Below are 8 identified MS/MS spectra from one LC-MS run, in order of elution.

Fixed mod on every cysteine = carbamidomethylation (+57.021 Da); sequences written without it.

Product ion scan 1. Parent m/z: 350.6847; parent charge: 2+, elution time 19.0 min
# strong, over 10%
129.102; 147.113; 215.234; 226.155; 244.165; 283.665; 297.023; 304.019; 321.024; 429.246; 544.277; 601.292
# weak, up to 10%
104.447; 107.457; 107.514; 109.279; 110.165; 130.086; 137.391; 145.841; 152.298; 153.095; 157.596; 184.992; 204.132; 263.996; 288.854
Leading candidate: VGDNAPK (confidence 0.99)
Modifications: none | Formula: C29H49N9O11 | Calculated monoisotopic mass: 699.3552 Da | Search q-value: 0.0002 | Observed mass: 699.355 Da
Peak identities:
y2: 244.165
y6: 601.292
y4: 429.246
a2: 129.102
y2-H2O: 226.155
y1: 147.113
y5: 544.277
y1-NH3: 130.086

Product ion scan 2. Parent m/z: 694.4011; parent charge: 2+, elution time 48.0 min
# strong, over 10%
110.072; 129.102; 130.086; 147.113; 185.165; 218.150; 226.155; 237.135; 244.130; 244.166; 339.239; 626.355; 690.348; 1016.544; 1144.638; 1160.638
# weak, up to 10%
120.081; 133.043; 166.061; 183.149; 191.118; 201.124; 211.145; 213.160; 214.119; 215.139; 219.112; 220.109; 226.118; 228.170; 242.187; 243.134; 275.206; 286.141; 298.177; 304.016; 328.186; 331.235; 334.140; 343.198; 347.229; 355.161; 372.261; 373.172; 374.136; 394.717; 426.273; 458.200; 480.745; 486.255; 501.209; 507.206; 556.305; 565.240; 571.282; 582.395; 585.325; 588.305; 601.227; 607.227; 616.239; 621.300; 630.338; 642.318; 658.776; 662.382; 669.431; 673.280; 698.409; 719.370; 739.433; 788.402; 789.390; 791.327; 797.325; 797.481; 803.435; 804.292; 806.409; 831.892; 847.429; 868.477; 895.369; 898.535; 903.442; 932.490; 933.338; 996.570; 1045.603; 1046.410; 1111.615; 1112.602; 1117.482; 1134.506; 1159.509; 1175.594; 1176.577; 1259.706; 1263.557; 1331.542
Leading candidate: KVDFTQSPLKPK (confidence 0.99)
Modifications: none | Formula: C64H106N16O18 | Calculated monoisotopic mass: 1386.7871 Da | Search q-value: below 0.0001 | Observed mass: 1386.788 Da
Peak identities:
y1-H2O: 129.102
y2: 244.166
y1: 147.113
y1-NH3: 130.086
int(PLK): 339.239
b10: 1144.638
y10: 1160.638
y2-H2O: 226.155
b9: 1016.544
b7: 806.409
y5: 582.395
y11: 1259.706
y8: 898.535
y9: 1045.603
y6: 669.431
Imm-F: 120.081
b7-H2O: 788.402
b3: 343.198
b2-NH3: 211.145
y3: 372.261
int(SPLK): 426.273
b6: 719.370
y7: 797.481
b2: 228.170
int(SPL): 298.177

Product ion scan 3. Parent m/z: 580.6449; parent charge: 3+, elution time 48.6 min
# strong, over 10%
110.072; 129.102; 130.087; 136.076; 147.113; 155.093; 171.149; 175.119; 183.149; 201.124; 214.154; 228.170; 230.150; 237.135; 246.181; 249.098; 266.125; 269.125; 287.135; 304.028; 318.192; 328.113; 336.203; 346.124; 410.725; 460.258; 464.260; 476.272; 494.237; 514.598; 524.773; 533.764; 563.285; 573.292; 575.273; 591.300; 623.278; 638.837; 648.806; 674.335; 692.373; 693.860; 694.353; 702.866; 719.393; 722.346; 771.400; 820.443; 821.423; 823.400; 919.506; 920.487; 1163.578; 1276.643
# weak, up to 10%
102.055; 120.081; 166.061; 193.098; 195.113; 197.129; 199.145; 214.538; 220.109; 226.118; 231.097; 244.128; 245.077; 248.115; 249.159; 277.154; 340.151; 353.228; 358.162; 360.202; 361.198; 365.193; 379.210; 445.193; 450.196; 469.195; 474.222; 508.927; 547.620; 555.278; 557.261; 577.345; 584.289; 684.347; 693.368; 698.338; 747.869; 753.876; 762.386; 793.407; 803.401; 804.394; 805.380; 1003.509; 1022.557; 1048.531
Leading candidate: VVHQLDEVTKDTEVK (confidence 0.99)
Modifications: none | Formula: C75H126N20O27 | Calculated monoisotopic mass: 1738.9101 Da | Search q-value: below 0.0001 | Observed mass: 1738.913 Da
Peak identities:
y1-H2O: 129.102
Imm-H: 110.072
y2: 246.181
y1: 147.113
b7: 821.423
y7: 820.443
a2: 171.149
y13^3: 514.598
y1-NH3: 130.087
b3: 336.203
int(HQ): 266.125
y5: 591.300
y12-NH3^2: 694.353
y6: 719.393
y13^2: 771.400
y4: 476.272
int(HQLD): 494.237
y12-H2O^2: 693.860
b6: 692.373
b8: 920.487
b4: 464.260
y5-H2O: 573.292
int(VH): 237.135
y7^2: 410.725
y9^2: 524.773
y10: 1163.578
y12^2: 702.866
y11^2: 638.837
y8: 919.506
int(DTE): 346.124
int(TK): 230.150
y8^2: 460.258
y2-H2O: 228.170
int(VT): 201.124
b3-H2O: 318.192
int(DTE-H2O): 328.113
b5: 577.345
int(KDTE): 474.222
y14^3: 547.620
b7-NH3: 804.394
Imm-E: 102.055
b2: 199.145
int(VHQ): 365.193
int(DE): 245.077
y6^2: 360.202
int(HQL): 379.210
y13-H2O^2: 762.386
b7-H2O: 803.401
int(LDE-H2O): 340.151
int(KD): 244.128
b13^2: 747.869
int(LDE): 358.162
int(TE): 231.097
b9-H2O: 1003.509
int(DEVT): 445.193

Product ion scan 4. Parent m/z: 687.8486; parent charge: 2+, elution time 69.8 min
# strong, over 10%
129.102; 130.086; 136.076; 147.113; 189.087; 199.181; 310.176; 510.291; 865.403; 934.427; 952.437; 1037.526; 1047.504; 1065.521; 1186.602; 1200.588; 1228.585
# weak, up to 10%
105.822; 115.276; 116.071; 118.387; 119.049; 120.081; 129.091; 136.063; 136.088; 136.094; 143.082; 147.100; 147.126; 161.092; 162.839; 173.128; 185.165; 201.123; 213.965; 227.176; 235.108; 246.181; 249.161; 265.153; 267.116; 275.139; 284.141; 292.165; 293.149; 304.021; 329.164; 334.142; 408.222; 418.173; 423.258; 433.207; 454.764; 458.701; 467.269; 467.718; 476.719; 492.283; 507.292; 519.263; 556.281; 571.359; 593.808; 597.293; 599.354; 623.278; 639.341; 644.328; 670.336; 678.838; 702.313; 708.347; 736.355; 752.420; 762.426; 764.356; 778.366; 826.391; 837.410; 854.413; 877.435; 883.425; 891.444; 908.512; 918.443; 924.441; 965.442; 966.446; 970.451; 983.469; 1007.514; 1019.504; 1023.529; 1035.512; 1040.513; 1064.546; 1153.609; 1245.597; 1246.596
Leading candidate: STYDRLESLYK (confidence 0.99)
Modifications: none | Formula: C61H95N15O21 | Calculated monoisotopic mass: 1373.6827 Da | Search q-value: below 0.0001 | Observed mass: 1373.683 Da
Peak identities:
Imm-Y: 136.076
b9: 1065.521
a9: 1037.526
y1: 147.113
y1-H2O: 129.102
b8: 952.437
y2: 310.176
y1-NH3: 130.086
a10: 1200.588
b10: 1228.585
b7: 865.403
b8-H2O: 934.427
y9: 1186.602
b9-H2O: 1047.504
y4: 510.291
b2: 189.087
y7^2: 454.764
a8: 924.441
b5: 623.278
y2-H2O: 292.165
a2: 161.092
a7: 837.410
y7: 908.512
p-H2O^2: 678.838
y9^2: 593.808
b6: 736.355
b8-H2O^2: 467.718
b8^2: 476.719
y6: 752.420
y3: 423.258
y2-NH3: 293.149
y5: 639.341
y10^2: 644.328
b3-H2O: 334.142
int(SL): 201.123
int(SL-CO): 173.128
b7^2: 433.207
y4-H2O: 492.283

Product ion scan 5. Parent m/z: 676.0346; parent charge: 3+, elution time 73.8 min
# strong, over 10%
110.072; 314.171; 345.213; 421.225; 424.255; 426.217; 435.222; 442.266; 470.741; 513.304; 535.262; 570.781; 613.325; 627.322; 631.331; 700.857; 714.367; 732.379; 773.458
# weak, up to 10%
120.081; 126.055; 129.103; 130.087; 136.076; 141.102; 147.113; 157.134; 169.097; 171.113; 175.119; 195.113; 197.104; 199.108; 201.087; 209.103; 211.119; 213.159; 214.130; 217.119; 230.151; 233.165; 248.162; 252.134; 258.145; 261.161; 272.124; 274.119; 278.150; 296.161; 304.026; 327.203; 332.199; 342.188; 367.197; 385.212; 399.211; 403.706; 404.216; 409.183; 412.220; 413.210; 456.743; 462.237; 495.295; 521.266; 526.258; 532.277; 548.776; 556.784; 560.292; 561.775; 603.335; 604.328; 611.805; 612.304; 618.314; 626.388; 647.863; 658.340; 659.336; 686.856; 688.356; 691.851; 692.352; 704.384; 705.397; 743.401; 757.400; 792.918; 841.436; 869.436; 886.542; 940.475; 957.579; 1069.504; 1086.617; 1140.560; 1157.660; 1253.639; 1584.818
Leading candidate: GRQFAATHAEAIFIAPPTK (confidence 0.99)
Modifications: none | Formula: C93H144N26O25 | Calculated monoisotopic mass: 2025.0796 Da | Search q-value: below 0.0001 | Observed mass: 2025.082 Da
Peak identities:
b11^2: 570.781
y4: 442.266
b10^2: 535.262
b12^2: 627.322
Imm-H: 110.072
b7: 732.379
b13^2: 700.857
b8^2: 435.222
b9^2: 470.741
y3: 345.213
int(EAI): 314.171
y5: 513.304
b7-H2O: 714.367
y7: 773.458
b8-H2O^2: 426.217
b6: 631.331
y4-H2O: 424.255
b6-H2O: 613.325
a7: 704.384
b14^2: 757.400
y1: 147.113
y1-H2O: 129.103
int(PPT): 296.161
y10: 1086.617
y8: 886.542
y11: 1157.660
b8: 869.436
y9: 957.579
Imm-F: 120.081
b15^2: 792.918
y6: 626.388
y2: 248.162
y1-NH3: 130.087
int(HA): 209.103
int(AEA): 272.124
a6: 603.335
int(IF): 261.161
b11-H2O^2: 561.775
y3-H2O: 327.203
b5: 560.292
b12-H2O^2: 618.314
y5-H2O: 495.295
int(AP): 169.097
int(PP): 195.113
y2-H2O: 230.151
b10-H2O^2: 526.258
int(AE): 201.087
b2-NH3: 197.104
b2: 214.130
b13-H2O^2 M+1: 692.352
int(PT): 199.108
b9: 940.475
int(AP-CO): 141.102
y12^2: 647.863
int(IF-CO): 233.165
int(AIF): 332.199
b13-H2O^2: 691.851
int(PPT-H2O): 278.150
b11: 1140.560
int(PT-CO): 171.113
int(HAEA): 409.183
b15: 1584.818
int(APPT): 367.197
b3: 342.188
b12: 1253.639

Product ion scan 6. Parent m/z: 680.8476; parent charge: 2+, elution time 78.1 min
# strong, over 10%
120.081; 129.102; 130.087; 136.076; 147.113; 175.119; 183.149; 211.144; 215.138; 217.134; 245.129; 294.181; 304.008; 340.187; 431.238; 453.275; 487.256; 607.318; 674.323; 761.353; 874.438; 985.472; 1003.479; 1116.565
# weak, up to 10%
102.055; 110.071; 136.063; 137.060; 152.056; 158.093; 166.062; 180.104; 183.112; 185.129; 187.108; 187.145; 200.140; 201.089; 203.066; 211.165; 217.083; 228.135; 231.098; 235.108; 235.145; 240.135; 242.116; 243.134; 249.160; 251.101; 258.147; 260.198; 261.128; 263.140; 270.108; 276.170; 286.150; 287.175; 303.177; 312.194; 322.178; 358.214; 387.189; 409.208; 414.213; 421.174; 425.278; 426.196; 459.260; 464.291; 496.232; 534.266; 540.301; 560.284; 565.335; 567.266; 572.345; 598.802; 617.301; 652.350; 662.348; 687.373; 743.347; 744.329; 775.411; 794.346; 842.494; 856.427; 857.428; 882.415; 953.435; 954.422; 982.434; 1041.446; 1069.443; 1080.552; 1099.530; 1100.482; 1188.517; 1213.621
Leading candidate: FPLELSGGEQQR (confidence 0.99)
Modifications: none | Formula: C59H93N17O20 | Calculated monoisotopic mass: 1359.6783 Da | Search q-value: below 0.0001 | Observed mass: 1359.681 Da
Peak identities:
y7: 761.353
y9: 1003.479
y8: 874.438
y10: 1116.565
Imm-F: 120.081
y6: 674.323
int(PLE): 340.187
b2: 245.129
int(PL-CO): 183.149
a2: 217.134
int(PL): 211.144
b4: 487.256
y11^2: 607.318
y1: 175.119
y9-H2O: 985.472
int(LE-CO): 215.138
int(PLEL): 453.275
y3: 431.238
y11: 1213.621
b3: 358.214
y5: 617.301
int(LE): 243.134
a4: 459.260
y7-NH3: 744.329
int(ELSG): 387.189
y7-H2O: 743.347
y10-NH3: 1099.530
y8-H2O M+1: 857.428
y2: 303.177
y8-H2O: 856.427
int(LSG): 258.147
int(LSG-H2O): 240.135
y2-NH3: 286.150
Imm-E: 102.055
b6: 687.373
y11-NH3^2: 598.802
y3-NH3: 414.213
y1-NH3: 158.093
int(PLE-H2O): 322.178
int(PLELS): 540.301
y4: 560.284

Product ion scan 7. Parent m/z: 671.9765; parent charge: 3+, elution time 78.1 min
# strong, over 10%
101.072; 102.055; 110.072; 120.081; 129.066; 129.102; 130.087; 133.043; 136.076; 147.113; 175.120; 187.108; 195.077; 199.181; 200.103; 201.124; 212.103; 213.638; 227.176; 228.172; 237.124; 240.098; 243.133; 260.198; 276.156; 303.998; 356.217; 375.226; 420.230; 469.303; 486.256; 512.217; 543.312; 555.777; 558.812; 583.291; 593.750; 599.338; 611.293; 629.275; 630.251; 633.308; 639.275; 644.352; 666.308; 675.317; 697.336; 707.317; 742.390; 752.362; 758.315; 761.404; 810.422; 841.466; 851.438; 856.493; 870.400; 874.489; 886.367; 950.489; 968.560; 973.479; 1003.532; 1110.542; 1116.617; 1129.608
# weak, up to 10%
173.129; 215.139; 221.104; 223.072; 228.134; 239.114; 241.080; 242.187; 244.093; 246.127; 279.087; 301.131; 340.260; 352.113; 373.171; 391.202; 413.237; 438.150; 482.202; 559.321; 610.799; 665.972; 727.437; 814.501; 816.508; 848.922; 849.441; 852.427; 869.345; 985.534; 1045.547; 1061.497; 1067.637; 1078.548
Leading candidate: QQENFEQHYLNYCIK (confidence 0.99)
Modifications: only the fixed ones | Formula: C89H128N24O28S | Calculated monoisotopic mass: 2012.9051 Da | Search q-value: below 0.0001 | Observed mass: 2012.908 Da
Peak identities:
y1-H2O: 129.102
Imm-H: 110.072
b2-NH3: 240.098
y7: 973.479
b7-H2O: 886.367
y1: 147.113
Imm-Y: 136.076
y6: 810.422
Imm-F: 120.081
y3: 420.230
y5: 697.336
y1-NH3: 130.087
b11-H2O^2: 707.317
b8-H2O^2: 512.217
y2: 260.198
a1: 101.072
Imm-C(cam): 133.043
y9-NH3^2: 611.293
y8^2: 555.777
b6-H2O: 758.315
p-NH3^3: 666.308
b5-H2O: 629.275
y4: 583.291
y8: 1110.542
y10-H2O^2: 675.317
b9-H2O^2: 593.750
Imm-E: 102.055
y13-H2O^2: 870.400
b5-NH3: 630.251
y2-H2O: 242.187
p-H2O^3: 665.972
b2-H2O: 239.114
b4-H2O: 482.202
b13-NH3^2: 869.345
Probably mixed in: LLLEIKEEVKE (2+), giving b2 227.176, y2 276.156, b3 340.260, y3 375.226, b4 469.303, y5 633.308, y6 761.404, y7 874.489, y8 1003.532, b9 1067.637, y9 1116.617

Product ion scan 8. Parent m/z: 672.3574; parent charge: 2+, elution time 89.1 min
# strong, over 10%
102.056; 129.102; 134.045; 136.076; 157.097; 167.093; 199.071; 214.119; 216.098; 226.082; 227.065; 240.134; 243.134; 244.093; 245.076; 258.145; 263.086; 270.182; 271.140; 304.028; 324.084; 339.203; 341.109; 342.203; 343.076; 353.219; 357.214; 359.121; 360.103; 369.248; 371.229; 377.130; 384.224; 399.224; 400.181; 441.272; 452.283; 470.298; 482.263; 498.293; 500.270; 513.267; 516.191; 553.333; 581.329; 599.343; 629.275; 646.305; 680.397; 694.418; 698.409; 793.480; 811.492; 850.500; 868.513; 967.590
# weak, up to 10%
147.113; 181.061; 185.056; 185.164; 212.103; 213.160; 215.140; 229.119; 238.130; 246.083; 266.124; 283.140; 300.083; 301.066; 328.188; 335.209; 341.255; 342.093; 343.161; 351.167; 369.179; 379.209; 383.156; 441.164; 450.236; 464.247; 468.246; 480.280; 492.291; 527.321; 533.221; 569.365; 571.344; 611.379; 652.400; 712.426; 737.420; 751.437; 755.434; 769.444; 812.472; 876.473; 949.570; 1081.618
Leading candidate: EKLEVVLGVNED (confidence 0.99)
Modifications: none | Formula: C58H98N14O22 | Calculated monoisotopic mass: 1342.6980 Da | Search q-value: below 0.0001 | Observed mass: 1342.700 Da
Peak identities:
y2-H2O: 245.076
b2-H2O: 240.134
y3: 377.130
b8: 868.513
b5-H2O: 581.329
b2: 258.145
b3: 371.229
b6-H2O: 680.397
y3-NH3: 360.103
int(LEV): 342.203
b3-H2O: 353.219
int(GVN): 271.140
b5: 599.343
y1: 134.045
int(VLG): 270.182
b6: 698.409
b8-H2O: 850.500
int(LEVV): 441.272
a1: 102.056
int(KLEV): 470.298
b4: 500.270
b9: 967.590
int(GVNE): 400.181
y5-NH3: 516.191
y6-NH3: 629.275
b4-H2O: 482.263
y3-H2O: 359.121
int(VVLG): 369.248
y2: 263.086
int(LGVN): 384.224
b7: 811.492
b7-H2O: 793.480
y6: 646.305
a5: 571.344
int(EVV): 328.188
b9-H2O: 949.570
b10: 1081.618
int(VNE): 343.161
y5: 533.221

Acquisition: The sample was sourced from Helicobacter cinaedi CCUG 18818 = ATCC BAA-847. Protease used: trypsin. MS/MS acquired on Q Exactive HF.